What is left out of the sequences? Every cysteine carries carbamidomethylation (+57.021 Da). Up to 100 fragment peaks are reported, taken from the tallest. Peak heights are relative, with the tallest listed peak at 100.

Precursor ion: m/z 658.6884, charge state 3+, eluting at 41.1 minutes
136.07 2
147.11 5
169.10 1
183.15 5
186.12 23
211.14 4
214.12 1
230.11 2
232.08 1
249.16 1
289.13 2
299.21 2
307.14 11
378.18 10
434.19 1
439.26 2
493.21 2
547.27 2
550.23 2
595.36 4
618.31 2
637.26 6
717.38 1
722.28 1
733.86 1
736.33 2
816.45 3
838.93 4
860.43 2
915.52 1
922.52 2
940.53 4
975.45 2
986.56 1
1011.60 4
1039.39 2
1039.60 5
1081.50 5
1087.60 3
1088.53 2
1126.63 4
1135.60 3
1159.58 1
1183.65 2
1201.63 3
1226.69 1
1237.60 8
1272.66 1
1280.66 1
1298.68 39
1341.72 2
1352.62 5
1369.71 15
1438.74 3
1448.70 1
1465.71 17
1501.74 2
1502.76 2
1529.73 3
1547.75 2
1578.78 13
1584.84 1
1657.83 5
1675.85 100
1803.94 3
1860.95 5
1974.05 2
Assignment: LGKPLIDRPFTVSGDACK
Certainty: 99%
Other possibilities: none found
Modifications: only the fixed ones; Monoisotopic mass: 1973.0404 Da; Intensity explained: 64%; Order taken from the database: P9-T11
Fragment annotation: 147.11 -> y1, 183.15 -> internal PL-CO, 186.12 -> internal GK, 211.14 -> internal PL, 232.08 -> internal AC, 289.13 -> y2-H2O, 299.21 -> b3, 307.14 -> y2, 378.18 -> y3, 439.26 -> internal PLID, 493.21 -> y4, 550.23 -> y5, 595.36 -> internal PLIDR, 637.26 -> y6, 736.33 -> y7, 1081.50 -> y10, 1237.60 -> y11, 1352.62 -> y12, 1448.70 -> y13-NH3, 1465.71 -> y13, 1578.78 -> y14, 1657.83 -> y15-H2O, 1675.85 -> y15, 1803.94 -> y16, 1860.95 -> y17, 1974.05 -> precursor

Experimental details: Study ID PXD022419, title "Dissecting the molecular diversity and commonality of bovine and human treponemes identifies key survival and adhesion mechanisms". The enzyme used for digestion was trypsin. The peptides were measured on Q Exactive.